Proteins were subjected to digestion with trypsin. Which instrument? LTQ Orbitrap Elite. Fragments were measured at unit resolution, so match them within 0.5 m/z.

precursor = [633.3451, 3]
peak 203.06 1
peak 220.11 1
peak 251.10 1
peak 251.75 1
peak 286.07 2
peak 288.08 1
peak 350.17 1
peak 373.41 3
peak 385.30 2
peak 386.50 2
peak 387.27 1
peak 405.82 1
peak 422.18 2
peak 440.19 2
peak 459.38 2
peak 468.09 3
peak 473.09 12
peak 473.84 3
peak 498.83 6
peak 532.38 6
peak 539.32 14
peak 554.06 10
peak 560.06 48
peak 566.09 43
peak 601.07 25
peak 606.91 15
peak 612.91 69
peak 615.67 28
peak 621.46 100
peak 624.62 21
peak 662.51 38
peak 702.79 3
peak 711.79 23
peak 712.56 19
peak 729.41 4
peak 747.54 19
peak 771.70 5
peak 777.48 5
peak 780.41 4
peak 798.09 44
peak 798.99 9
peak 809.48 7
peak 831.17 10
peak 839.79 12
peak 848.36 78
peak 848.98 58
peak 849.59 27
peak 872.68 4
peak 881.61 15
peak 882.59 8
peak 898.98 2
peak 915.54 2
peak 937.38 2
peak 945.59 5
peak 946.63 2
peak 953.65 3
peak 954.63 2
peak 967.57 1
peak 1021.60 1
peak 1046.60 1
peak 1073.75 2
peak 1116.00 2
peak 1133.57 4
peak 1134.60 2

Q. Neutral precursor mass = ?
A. That works out to 1897.013 Da: (m/z − 1.00728) × 3.

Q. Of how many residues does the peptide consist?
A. 17 residues.

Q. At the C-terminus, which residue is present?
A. K, lysine.

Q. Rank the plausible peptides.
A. TTTTAVHIQPAQEQAR[Label:13C(6)15N(4)]K[Label:13C(6)15N(2)] 99%

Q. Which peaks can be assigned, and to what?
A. 286.07 -> b3-H2O; 473.09 -> y8++; 498.83 -> y13+++; 532.38 -> y14+++; 566.09 -> y15+++; 662.51 -> y11++; 711.79 -> y12++; 747.54 -> y13++; 777.48 -> y6; 780.41 -> b15-H2O++; 798.09 -> y14++; 839.79 -> y15-H2O++ or y15-NH3++; 848.36 -> y7 or y15++; 872.68 -> b16++; 898.98 -> y16++; 945.59 -> y8; 946.63 -> y8 isotope; 953.65 -> b9; 954.63 -> b9 isotope

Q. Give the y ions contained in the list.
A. y6, y8, y11, y12, y13, y14, y15 and y16.

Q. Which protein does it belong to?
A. Titin (Ttn, A2ASS6), residues 452 to 468.